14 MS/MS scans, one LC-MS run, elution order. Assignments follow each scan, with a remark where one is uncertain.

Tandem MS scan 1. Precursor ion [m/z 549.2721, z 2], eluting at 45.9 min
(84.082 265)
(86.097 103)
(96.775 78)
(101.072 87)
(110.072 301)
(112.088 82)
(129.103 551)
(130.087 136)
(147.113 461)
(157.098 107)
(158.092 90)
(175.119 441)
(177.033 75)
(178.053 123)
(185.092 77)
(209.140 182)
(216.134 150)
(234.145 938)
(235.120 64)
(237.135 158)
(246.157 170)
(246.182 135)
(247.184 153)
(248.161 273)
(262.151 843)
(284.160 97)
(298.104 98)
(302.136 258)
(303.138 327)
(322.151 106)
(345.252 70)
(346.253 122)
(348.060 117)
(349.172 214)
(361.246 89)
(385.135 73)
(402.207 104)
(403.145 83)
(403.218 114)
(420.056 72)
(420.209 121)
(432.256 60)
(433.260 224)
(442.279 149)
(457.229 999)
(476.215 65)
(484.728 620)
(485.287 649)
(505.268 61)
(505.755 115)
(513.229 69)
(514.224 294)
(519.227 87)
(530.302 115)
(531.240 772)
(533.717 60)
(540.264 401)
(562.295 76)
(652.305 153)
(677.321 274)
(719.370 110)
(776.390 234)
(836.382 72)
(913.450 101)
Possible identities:
#1 SPHVDK[Carbamidomethyl]DSR (prob. 55%)
#2 SPHVDKD[Carbamidomethyl]SR (prob. 15%)
#3 anything else (prob. 30%)
Same sequence; the site is what is uncertain.
Interpreted peaks under the best match: 175.119 (y1 +R) | 262.151 (y2 +S) | 562.295 (y4 +K[Carbamidomethyl]D) | 677.321 (y5 +D) | 776.390 (y6 +V) | 913.450 (y7 +H) | 457.229 (y7++) | 505.755 (y8++ +P) | 185.092 (b2 +SP) | 322.151 (b3 +H) | 158.092 (y1-NH3) | 157.098 (a2) | 540.264 (prec-H2O++) | 110.072 (immonium H) | 112.088 (immonium R-NH3)

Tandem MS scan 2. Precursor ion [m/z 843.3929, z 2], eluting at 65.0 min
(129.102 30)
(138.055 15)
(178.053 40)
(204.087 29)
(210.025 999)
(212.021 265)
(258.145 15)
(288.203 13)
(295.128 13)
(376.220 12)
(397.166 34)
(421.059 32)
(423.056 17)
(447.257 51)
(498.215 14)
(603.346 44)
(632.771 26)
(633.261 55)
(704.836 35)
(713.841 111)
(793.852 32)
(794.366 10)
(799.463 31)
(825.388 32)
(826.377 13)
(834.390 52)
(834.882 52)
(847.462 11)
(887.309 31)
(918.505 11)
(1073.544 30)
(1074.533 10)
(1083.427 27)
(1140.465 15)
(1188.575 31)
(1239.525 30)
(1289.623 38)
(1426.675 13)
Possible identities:
#1 VC[Carbamidomethyl]HTN[Deamidated]NC[Carbamidomethyl]PVGVATQK (prob. 80%)
#2 VC[Carbamidomethyl]HTNN[Deamidated]C[Carbamidomethyl]PVGVATQK (prob. 20%)
Same sequence; the site is what is uncertain.
Interpreted peaks under the best match: 376.220 (y3 +TQK) | 447.257 (y4 +A) | 603.346 (y6 +GV) | 799.463 (y8 +PV) | 1073.544 (y10 +NC[Carbamidomethyl]) | 1188.575 (y11 +N[Deamidated]) | 1289.623 (y12 +T) | 1426.675 (y13 +H) | 713.841 (y13++) | 793.852 (y14++ +C[Carbamidomethyl]) | 397.166 (b3 +VC[Carbamidomethyl]H) | 498.215 (b4 +T) | 887.309 (b7 +N[Deamidated]NC[Carbamidomethyl]) | 1083.427 (b9 +PV) | 1140.465 (b10 +G) | 1239.525 (b11 +V) | 129.102 (y1-H2O) | 258.145 (y2-NH3) | 704.836 (y13-H2O++) | 834.390 (prec-H2O++) | 834.882 (prec-NH3++)

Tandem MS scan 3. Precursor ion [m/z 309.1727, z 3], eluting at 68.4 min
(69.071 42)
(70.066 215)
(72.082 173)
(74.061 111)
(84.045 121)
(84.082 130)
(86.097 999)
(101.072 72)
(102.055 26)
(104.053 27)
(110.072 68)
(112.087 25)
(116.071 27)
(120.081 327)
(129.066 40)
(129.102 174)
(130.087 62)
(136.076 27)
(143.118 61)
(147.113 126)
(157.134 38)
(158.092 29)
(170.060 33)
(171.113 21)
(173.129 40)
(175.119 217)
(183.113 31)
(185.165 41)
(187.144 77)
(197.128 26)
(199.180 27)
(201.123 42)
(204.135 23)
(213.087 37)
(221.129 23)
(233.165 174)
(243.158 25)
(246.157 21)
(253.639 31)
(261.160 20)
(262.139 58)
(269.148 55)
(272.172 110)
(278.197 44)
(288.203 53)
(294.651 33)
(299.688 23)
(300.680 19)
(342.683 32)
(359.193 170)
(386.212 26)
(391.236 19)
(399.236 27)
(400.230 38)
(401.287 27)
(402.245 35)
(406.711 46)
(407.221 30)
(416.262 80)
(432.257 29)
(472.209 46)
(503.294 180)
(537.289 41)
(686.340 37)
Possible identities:
#1 IGAFHQPR (prob. 98%)
Calculated mass: 924.4930 Da
Backbone bonds with an ion: 7 of 7
Interpreted peaks: 175.119 (y1 +R) | 272.172 (y2 +P) | 400.230 (y3 +Q) | 537.289 (y4 +H) | 269.148 (y4++) | 342.683 (y5++ +F) | 406.711 (y7++ +GA) | 171.113 (b2 +IG) | 158.092 (y1-NH3) | 143.118 (a2) | 129.066 (int. GA) | 70.066 (immonium P) | 84.045 (immonium Q-NH3) | 86.097 (immonium L/I) | 101.072 (immonium Q) | 110.072 (immonium H) | 112.087 (immonium R-NH3) | 120.081 (immonium F)

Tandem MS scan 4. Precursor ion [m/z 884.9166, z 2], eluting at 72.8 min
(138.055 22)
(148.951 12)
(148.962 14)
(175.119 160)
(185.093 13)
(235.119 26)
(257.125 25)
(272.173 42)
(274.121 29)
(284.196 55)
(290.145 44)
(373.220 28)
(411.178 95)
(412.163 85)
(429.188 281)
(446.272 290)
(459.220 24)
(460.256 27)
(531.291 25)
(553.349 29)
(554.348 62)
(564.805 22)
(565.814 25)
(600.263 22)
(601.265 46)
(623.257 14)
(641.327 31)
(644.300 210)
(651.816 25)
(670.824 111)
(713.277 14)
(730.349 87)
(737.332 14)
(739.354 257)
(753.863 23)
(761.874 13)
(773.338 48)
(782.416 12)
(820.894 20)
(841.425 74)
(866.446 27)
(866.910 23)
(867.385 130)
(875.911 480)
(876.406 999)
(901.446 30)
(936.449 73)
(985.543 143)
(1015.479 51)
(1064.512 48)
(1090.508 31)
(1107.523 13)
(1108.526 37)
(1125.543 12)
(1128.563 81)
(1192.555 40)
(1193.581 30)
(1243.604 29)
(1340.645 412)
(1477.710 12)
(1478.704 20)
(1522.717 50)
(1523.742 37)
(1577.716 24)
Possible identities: not identified

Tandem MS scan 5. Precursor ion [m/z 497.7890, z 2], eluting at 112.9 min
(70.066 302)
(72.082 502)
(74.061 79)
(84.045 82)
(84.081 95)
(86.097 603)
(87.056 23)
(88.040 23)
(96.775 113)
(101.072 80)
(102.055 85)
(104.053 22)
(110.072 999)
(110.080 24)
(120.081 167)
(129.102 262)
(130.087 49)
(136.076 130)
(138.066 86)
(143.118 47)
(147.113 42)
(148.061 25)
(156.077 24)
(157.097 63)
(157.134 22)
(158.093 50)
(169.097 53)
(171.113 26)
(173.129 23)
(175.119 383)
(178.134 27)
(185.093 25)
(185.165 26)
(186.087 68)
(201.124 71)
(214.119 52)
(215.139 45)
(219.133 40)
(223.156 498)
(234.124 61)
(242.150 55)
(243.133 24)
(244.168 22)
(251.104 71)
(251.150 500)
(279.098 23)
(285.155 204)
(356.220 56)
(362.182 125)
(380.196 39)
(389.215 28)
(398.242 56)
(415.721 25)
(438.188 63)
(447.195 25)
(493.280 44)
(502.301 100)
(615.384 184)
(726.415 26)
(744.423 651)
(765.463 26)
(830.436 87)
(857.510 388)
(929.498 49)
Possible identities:
#1 HLEILVDR (prob. 99%)
Calculated mass: 993.5607 Da
Backbone bonds with an ion: 6 of 7
Interpreted peaks: 175.119 (y1 +R) | 389.215 (y3 +VD) | 502.301 (y4 +L) | 615.384 (y5 +I) | 744.423 (y6 +E) | 857.510 (y7 +L) | 251.150 (b2 +HL) | 380.196 (b3 +E) | 493.280 (b4 +I) | 158.093 (y1-NH3) | 726.415 (y6-H2O) | 362.182 (b3-H2O) | 223.156 (a2) | 215.139 (int. LE-CO) | 243.133 (int. LE) | 356.220 (int. LEI) | 72.082 (immonium V) | 84.045 (immonium E-H2O) | 86.097 (immonium L/I) | 88.040 (immonium D) | 102.055 (immonium E) | 110.072 (immonium H)

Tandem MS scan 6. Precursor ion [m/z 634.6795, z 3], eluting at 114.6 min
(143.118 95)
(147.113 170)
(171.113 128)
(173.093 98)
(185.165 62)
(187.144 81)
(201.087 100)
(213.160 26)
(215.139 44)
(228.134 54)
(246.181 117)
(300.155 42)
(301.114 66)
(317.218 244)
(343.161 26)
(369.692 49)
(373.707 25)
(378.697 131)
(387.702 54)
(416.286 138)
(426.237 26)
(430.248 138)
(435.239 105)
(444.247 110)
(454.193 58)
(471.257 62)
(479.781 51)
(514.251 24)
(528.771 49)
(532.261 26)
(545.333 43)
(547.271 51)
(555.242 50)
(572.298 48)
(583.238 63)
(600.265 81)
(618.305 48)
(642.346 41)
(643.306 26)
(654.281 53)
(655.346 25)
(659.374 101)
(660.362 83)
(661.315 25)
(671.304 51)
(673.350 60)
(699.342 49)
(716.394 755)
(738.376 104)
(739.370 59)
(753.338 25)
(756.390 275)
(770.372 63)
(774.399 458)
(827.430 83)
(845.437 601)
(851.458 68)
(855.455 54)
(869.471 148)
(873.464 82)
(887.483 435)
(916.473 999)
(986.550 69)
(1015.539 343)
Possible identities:
#1 INKDTTTIVAEGNEVAVK (prob. 99%)
Calculated mass: 1901.0106 Da
Backbone bonds with an ion: 15 of 17
Interpreted peaks: 147.113 (y1 +K) | 246.181 (y2 +V) | 317.218 (y3 +A) | 416.286 (y4 +V) | 545.333 (y5 +E) | 659.374 (y6 +N) | 716.394 (y7 +G) | 845.437 (y8 +E) | 916.473 (y9 +A) | 1015.539 (y10 +V) | 228.134 (b2 +IN) | 471.257 (b4 +KD) | 572.298 (b5 +T) | 673.350 (b6 +T) | 774.399 (b7 +T) | 387.702 (b7++) | 887.483 (b8 +I) | 444.247 (b8++) | 986.550 (b9 +V) | 642.346 (y6-NH3) | 827.430 (y8-H2O) | 655.346 (b6-H2O) | 756.390 (b7-H2O) | 378.697 (b7-H2O++) | 869.471 (b8-H2O) | 435.239 (b8-H2O++) | 143.118 (int. VA-CO) | 171.113 (int. VA) | 173.093 (int. AE-CO) | 185.165 (int. IV-CO) | 187.144 (int. TI-CO) | 201.087 (int. AE) | 213.160 (int. IV) | 215.139 (int. TI) | 300.155 (int. VAE) | 301.114 (int. EGN) | 343.161 (int. NEV)

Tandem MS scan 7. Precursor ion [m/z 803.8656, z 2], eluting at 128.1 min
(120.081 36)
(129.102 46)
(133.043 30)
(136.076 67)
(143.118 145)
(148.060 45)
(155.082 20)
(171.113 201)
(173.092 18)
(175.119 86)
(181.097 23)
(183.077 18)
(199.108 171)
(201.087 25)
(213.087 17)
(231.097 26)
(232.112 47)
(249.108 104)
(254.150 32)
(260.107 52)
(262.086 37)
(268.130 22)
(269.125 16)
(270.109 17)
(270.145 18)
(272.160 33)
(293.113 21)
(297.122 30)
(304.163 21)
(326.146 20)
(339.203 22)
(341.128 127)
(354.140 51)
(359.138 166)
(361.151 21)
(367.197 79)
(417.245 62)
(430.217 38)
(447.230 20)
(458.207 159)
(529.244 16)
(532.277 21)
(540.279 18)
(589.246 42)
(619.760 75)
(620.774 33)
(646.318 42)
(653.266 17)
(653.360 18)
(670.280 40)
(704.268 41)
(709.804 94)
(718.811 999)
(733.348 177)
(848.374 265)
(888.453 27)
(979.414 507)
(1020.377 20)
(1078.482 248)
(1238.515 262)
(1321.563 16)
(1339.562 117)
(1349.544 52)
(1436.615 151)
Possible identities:
#1 AVPTC[Carbamidomethyl]VMDSNDLER (prob. 99%)
Calculated mass: 1605.7127 Da
Backbone bonds with an ion: 12 of 13
Interpreted peaks: 175.119 (y1 +R) | 304.163 (y2 +E) | 417.245 (y3 +L) | 532.277 (y4 +D) | 646.318 (y5 +N) | 733.348 (y6 +S) | 848.374 (y7 +D) | 979.414 (y8 +M) | 1078.482 (y9 +V) | 1238.515 (y10 +C[Carbamidomethyl]) | 619.760 (y10++) | 1339.562 (y11 +T) | 670.280 (y11++) | 1436.615 (y12 +P) | 718.811 (y12++) | 171.113 (b2 +AV) | 529.244 (b5 +PTC[Carbamidomethyl]) | 1321.563 (y11-H2O) | 709.804 (y12-H2O++) | 143.118 (a2) | 181.097 (int. PT-H2O) | 199.108 (int. PT) | 232.112 (int. C[Carbamidomethyl]V-CO) | 260.107 (int. C[Carbamidomethyl]V) | 262.086 (int. TC[Carbamidomethyl]) | 341.128 (int. PTC[Carbamidomethyl]-H2O) | 359.138 (int. PTC[Carbamidomethyl]) | 361.151 (int. TC[Carbamidomethyl]V) | 458.207 (int. VPTC[Carbamidomethyl]) | 589.246 (int. PTC[Carbamidomethyl]VM) | 133.043 (immonium C(cam))

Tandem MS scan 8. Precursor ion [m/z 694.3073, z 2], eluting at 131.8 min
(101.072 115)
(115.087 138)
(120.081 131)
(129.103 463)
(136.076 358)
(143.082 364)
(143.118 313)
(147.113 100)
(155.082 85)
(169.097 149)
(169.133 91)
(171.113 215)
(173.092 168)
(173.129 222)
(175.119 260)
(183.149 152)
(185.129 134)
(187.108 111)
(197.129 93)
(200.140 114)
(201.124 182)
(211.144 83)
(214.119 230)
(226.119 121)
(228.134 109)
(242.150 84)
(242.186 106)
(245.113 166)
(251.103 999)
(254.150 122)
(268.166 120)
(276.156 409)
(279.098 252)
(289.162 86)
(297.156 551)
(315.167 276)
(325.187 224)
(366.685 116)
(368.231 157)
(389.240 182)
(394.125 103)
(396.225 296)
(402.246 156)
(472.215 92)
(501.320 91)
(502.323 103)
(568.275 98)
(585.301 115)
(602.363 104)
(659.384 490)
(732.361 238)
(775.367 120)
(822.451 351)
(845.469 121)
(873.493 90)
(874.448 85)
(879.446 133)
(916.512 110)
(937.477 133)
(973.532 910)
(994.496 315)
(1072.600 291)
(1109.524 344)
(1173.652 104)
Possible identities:
#1 DYDGDYGTVLNR (prob. 90%)
Calculated mass: 1386.6052 Da
Backbone bonds with an ion: 10 of 11
Interpreted peaks: 175.119 (y1 +R) | 289.162 (y2 +N) | 402.246 (y3 +L) | 501.320 (y4 +V) | 602.363 (y5 +T) | 659.384 (y6 +G) | 822.451 (y7 +Y) | 937.477 (y8 +D) | 994.496 (y9 +G) | 1109.524 (y10 +D) | 279.098 (b2 +DY) | 394.125 (b3 +D) | 251.103 (a2) | 136.076 (immonium Y)

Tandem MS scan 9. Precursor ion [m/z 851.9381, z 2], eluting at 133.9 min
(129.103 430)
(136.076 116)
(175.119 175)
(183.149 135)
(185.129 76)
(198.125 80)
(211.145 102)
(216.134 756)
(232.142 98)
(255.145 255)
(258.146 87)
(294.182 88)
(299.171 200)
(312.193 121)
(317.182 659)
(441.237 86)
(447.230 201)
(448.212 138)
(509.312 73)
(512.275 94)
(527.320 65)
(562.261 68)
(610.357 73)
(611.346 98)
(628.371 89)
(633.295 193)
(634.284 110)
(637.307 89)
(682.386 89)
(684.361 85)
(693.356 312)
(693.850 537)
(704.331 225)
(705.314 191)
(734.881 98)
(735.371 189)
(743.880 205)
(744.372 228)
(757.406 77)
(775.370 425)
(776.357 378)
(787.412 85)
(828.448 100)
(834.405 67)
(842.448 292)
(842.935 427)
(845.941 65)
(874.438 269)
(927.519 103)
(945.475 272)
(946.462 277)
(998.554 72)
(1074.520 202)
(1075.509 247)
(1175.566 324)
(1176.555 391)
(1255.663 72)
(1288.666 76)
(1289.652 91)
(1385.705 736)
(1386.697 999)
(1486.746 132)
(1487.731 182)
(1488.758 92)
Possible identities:
#1 SKTPLTEAVAAADSQGR as its M+1 isotope (prob. 90%)
Calculated mass: 1700.8693 Da
Backbone bonds with an ion: 13 of 16
Interpreted peaks: 175.119 (y1 +R) | 232.142 (y2 +G) | 447.230 (y4 +SQ) | 562.261 (y5 +D) | 633.295 (y6 +A) | 704.331 (y7 +A) | 775.370 (y8 +A) | 874.438 (y9 +V) | 945.475 (y10 +A) | 1074.520 (y11 +E) | 1175.566 (y12 +T) | 1385.705 (y14 +PL) | 693.356 (y14++) | 1486.746 (y15 +T) | 743.880 (y15++) | 216.134 (b2 +SK) | 317.182 (b3 +T) | 527.320 (b5 +PL) | 628.371 (b6 +T) | 757.406 (b7 +E) | 828.448 (b8 +A) | 927.519 (b9 +V) | 998.554 (b10 +A) | 1255.663 (b13 +AAD) | 734.881 (y15-H2O++) | 735.371 (y15-NH3++) | 198.125 (b2-H2O) | 299.171 (b3-H2O) | 509.312 (b5-H2O) | 610.357 (b6-H2O) | 611.346 (b6-NH3) | 842.935 (prec-NH3++) | 183.149 (int. PL-CO) | 211.145 (int. PL) | 294.182 (int. TPL-H2O) | 312.193 (int. TPL) | 441.237 (int. PLTE) | 512.275 (int. PLTEA) | 1386.697 (y14 13C)

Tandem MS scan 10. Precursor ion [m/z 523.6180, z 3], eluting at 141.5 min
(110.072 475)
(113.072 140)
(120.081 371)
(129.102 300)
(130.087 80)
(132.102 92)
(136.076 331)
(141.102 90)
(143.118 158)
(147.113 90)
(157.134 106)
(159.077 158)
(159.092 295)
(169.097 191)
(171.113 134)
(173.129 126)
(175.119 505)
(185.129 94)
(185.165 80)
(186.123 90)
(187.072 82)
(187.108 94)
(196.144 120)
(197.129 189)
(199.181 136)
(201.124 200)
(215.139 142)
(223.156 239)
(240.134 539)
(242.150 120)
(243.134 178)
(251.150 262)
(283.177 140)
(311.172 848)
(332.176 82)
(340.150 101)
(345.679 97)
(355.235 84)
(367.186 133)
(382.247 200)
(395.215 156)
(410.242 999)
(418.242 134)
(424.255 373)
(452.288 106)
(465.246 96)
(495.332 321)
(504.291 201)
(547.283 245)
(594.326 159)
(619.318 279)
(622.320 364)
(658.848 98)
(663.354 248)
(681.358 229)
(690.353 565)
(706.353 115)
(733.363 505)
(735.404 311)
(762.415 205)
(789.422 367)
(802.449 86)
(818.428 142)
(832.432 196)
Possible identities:
#1 HILEEIVWEKDR as its M+2 isotope (prob. 99%)
Calculated mass: 1565.8202 Da
Backbone bonds with an ion: 7 of 11
Interpreted peaks: 175.119 (y1 +R) | 418.242 (y3 +KD) | 547.283 (y4 +E) | 733.363 (y5 +W) | 367.186 (y5++) | 832.432 (y6 +V) | 658.848 (y10++) | 251.150 (b2 +HI) | 622.320 (b5 +LEE) | 735.404 (b6 +I) | 223.156 (a2) | 594.326 (a5) | 110.072 (immonium H) | 159.092 (immonium W)

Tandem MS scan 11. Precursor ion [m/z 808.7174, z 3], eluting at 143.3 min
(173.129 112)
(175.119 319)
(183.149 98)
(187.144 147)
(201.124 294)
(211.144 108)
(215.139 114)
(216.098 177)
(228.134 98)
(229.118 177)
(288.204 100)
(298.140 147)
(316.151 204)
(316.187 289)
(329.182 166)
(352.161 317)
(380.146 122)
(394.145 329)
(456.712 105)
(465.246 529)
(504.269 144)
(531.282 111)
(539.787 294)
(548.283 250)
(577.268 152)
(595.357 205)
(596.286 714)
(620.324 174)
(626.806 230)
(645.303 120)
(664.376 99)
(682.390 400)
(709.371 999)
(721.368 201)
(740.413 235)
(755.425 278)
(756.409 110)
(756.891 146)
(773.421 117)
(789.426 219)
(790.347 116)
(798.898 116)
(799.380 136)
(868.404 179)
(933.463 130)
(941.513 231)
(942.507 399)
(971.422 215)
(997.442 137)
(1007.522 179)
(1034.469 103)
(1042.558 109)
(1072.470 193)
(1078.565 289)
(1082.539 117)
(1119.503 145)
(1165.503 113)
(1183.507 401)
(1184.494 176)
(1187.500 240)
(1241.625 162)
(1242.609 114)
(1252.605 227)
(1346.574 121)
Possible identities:
#1 RPD[Methyl]VISPGGNAYGEEM[Oxidation]TATC[Carbamidomethyl]LR (prob. 60%)
#2 R[Methyl]PDVISPGGNAYGEEM[Oxidation]TATC[Carbamidomethyl]LR (prob. 30%)
#3 anything else (prob. 10%)
Same sequence; the site is what is uncertain.
Interpreted peaks under the best match: 175.119 (y1 +R) | 288.204 (y2 +L) | 620.324 (y5 +ATC[Carbamidomethyl]) | 721.368 (y6 +T) | 868.404 (y7 +M[Oxidation]) | 997.442 (y8 +E) | 1183.507 (y10 +GE) | 1346.574 (y11 +Y) | 595.357 (b5) | 682.390 (b6 +S) | 1007.522 (b10) | 504.269 (b10++) | 1078.565 (b11 +A) | 539.787 (b11++) | 1241.625 (b12 +Y) | 1165.503 (y10-H2O) | 465.246 (b4-NH3) | 664.376 (b6-H2O)

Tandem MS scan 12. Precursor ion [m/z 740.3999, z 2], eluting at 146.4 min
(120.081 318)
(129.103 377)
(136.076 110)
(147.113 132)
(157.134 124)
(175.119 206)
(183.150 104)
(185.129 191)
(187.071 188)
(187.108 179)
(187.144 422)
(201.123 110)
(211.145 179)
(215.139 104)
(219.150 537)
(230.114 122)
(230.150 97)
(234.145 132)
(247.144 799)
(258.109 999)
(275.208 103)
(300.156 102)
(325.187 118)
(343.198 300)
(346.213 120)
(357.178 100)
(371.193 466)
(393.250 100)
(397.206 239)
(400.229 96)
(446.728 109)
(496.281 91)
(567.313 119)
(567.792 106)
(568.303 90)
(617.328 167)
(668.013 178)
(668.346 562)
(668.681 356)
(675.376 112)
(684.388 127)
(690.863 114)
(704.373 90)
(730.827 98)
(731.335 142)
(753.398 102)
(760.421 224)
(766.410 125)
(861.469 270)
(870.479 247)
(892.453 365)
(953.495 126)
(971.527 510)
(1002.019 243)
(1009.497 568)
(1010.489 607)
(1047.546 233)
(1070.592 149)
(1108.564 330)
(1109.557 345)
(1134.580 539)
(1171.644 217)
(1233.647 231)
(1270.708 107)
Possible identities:
#1 VFVSWTGEALDKK (prob. 99%)
Calculated mass: 1478.7769 Da
Backbone bonds with an ion: 8 of 12
Interpreted peaks: 147.113 (y1 +K) | 275.208 (y2 +K) | 760.421 (y7) | 861.469 (y8 +T) | 1047.546 (y9 +W) | 1134.580 (y10 +S) | 567.792 (y10++) | 1233.647 (y11 +V) | 617.328 (y11++) | 690.863 (y12++ +F) | 247.144 (b2 +VF) | 346.213 (b3 +V) | 129.103 (y1-H2O) | 343.198 (y6-H2O++) | 219.150 (a2) | 258.109 (int. GEA) | 300.156 (int. ALD) | 371.193 (int. GEAL) | 120.081 (immonium F)

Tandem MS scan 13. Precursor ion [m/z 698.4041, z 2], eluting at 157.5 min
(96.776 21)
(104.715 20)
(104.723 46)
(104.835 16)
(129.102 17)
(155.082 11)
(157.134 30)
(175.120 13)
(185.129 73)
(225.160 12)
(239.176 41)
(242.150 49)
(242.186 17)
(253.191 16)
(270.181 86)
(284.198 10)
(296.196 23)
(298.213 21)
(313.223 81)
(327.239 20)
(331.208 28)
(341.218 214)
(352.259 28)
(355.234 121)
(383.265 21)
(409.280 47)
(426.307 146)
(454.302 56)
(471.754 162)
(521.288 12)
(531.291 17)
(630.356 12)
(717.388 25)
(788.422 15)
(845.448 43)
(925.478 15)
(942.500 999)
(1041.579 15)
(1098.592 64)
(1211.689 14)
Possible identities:
#1 LALGVPGASVAEGVR (prob. 99%)
Calculated mass: 1394.7882 Da
Backbone bonds with an ion: 11 of 14
Interpreted peaks: 175.120 (y1 +R) | 331.208 (y3 +GV) | 531.291 (y5 +AE) | 630.356 (y6 +V) | 717.388 (y7 +S) | 788.422 (y8 +A) | 845.448 (y9 +G) | 942.500 (y10 +P) | 471.754 (y10++) | 521.288 (y11++ +V) | 1098.592 (y12 +G) | 185.129 (b2 +LA) | 298.213 (b3 +L) | 355.234 (b4 +G) | 454.302 (b5 +V) | 925.478 (y10-NH3) | 157.134 (a2) | 327.239 (a4) | 426.307 (a5) | 155.082 (int. PG) | 242.150 (int. ALG) | 270.181 (int. LGV) | 341.218 (int. ALGV)

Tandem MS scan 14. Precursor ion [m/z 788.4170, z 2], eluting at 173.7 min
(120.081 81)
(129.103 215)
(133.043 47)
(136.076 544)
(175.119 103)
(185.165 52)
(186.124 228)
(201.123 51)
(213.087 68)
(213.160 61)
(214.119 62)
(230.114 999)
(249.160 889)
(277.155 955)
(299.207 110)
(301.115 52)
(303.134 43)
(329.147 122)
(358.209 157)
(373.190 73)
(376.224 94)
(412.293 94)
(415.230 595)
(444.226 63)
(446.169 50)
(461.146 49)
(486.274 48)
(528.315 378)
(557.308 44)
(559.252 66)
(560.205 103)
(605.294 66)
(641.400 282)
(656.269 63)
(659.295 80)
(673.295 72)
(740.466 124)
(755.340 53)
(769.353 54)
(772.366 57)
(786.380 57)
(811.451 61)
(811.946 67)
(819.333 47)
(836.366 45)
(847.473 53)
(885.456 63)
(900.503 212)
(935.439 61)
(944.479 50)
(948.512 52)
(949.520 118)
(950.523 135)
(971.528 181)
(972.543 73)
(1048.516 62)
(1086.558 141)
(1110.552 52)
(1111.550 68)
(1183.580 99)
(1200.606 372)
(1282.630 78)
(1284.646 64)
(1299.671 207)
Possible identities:
#1 YLVNDAC[Carbamidomethyl]VLLGKPN (prob. 99%)
Calculated mass: 1574.8127 Da
Backbone bonds with an ion: 11 of 13
Interpreted peaks: 230.114 (y2 +PN) | 358.209 (y3 +K) | 415.230 (y4 +G) | 528.315 (y5 +L) | 641.400 (y6 +L) | 740.466 (y7 +V) | 900.503 (y8 +C[Carbamidomethyl]) | 971.528 (y9 +A) | 486.274 (y9++) | 1086.558 (y10 +D) | 1200.606 (y11 +N) | 1299.671 (y12 +V) | 277.155 (b2 +YL) | 376.224 (b3 +V) | 605.294 (b5 +ND) | 836.366 (b7 +AC[Carbamidomethyl]) | 935.439 (b8 +V) | 1048.516 (b9 +L) | 213.087 (y2-NH3) | 1183.580 (y11-NH3) | 819.333 (b7-NH3) | 249.160 (a2) | 185.165 (int. LV-CO) | 186.124 (int. GK) | 213.160 (int. LV) | 214.119 (int. VN) | 299.207 (int. LGK) | 301.115 (int. NDA) | 329.147 (int. VND) | 373.190 (int. C[Carbamidomethyl]VL) | 412.293 (int. LLGK) | 444.226 (int. AC[Carbamidomethyl]VL) | 446.169 (int. DAC[Carbamidomethyl]V) | 461.146 (int. NDAC[Carbamidomethyl]) | 133.043 (immonium C(cam)) | 136.076 (immonium Y)

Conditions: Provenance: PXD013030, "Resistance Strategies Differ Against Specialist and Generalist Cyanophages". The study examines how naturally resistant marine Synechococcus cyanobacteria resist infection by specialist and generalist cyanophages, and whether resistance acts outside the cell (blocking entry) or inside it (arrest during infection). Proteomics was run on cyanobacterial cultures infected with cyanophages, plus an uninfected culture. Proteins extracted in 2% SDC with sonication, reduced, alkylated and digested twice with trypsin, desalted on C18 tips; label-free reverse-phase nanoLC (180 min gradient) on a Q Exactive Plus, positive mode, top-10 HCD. Experimental condition: organism: Synechococcus; treatment: cyanophage infection. Enzymatic digestion was performed using trypsin. Fragmentation = HCD.